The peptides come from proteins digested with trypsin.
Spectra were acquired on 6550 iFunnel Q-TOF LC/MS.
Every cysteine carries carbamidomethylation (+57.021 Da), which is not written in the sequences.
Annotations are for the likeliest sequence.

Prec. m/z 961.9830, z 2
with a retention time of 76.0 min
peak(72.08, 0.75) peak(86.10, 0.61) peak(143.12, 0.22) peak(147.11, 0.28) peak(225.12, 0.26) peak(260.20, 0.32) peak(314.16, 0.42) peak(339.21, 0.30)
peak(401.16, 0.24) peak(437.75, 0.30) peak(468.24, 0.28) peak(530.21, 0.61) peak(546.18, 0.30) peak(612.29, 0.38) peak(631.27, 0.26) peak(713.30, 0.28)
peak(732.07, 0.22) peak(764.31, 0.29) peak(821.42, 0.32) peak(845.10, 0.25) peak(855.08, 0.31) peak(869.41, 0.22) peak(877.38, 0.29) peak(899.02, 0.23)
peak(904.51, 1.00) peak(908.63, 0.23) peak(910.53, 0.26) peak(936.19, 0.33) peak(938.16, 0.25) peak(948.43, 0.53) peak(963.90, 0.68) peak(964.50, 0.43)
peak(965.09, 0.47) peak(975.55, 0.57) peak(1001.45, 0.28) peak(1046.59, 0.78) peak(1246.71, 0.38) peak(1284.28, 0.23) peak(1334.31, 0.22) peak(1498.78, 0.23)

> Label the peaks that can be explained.
147.11 = y1, 260.20 = y2, 904.51 = y8, 975.55 = y9, 1046.59 = y10, 1246.71 = y12, 401.16 = b4, 530.21 = b5, 764.31 = b7, 877.38 = b8, 948.43 = b9, 1001.45 = b10-H2O, 72.08 = immonium V, 86.10 = immonium L/I

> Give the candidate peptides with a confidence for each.
DGLDEFSLAAPTFVAELK
Assignment confidence: 99%
Other contenders: n/a

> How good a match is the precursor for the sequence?
The theoretical m/z is 961.9909, which gives an error of -8.2 ppm.